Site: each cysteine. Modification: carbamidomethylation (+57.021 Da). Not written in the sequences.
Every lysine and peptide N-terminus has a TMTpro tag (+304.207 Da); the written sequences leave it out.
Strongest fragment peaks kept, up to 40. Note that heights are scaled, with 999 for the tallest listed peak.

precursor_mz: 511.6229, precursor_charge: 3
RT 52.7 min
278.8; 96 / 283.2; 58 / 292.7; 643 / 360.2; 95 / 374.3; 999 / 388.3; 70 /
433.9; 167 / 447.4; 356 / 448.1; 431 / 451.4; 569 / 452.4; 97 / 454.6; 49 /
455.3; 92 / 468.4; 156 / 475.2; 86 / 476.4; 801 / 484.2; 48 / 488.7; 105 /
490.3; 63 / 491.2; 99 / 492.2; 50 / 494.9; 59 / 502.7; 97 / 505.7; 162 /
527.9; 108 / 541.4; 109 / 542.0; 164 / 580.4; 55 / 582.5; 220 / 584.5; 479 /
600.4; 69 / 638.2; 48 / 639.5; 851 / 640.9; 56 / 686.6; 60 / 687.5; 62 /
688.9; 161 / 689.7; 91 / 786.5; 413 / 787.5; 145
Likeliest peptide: AAHYFGMK
Estimated confidence: very high, 99%
Alternatives: none close
PTMs: only the fixed ones
Formula: C59[13C]14H111N13[15N]4O16S
Calculated mass: 1531.8467 Da
Precursor mass error: +0.1 ppm
Matched intensity: 75%
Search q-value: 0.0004
Protein match: Sphingosine-1-phosphate lyase 1 (Sgpl1, Q8R0X7)
Position in protein: 248-255
Observed mass: 1531.847 Da
Residues the ladder does not order: A1-A2
What each peak is:
374.3  b4++
639.5  y3
476.4  b6++
292.7  b3++
451.4  y1
584.5  b3
448.1  b5++
786.5  y4
447.4  b2
582.5  y2
542.0  b7++
505.7  precursor-H2O+++
787.5  y4 isotope
452.4  y1 isotope
475.2  y5++

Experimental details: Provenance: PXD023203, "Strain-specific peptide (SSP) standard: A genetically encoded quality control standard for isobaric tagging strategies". Sample organism: Mus musculus. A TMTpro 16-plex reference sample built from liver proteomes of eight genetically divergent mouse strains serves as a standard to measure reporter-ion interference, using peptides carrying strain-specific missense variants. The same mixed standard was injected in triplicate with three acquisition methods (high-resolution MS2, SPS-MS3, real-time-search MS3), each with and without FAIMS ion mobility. Conditions of this sample: material: liver; mixed channels: liver from 8 mouse strains (129S1/SvImJ, A/J, C57BL/6J, CAST/EiJ, NOD/ShiLtJ, NZO/HlLtJ, PWK/PhJ, WSB/EiJ). The peptides result from digestion with trypsin. Note that the data were acquired on Orbitrap Eclipse with CID fragmentation. Expect fragment mass errors of up to 0.5 m/z.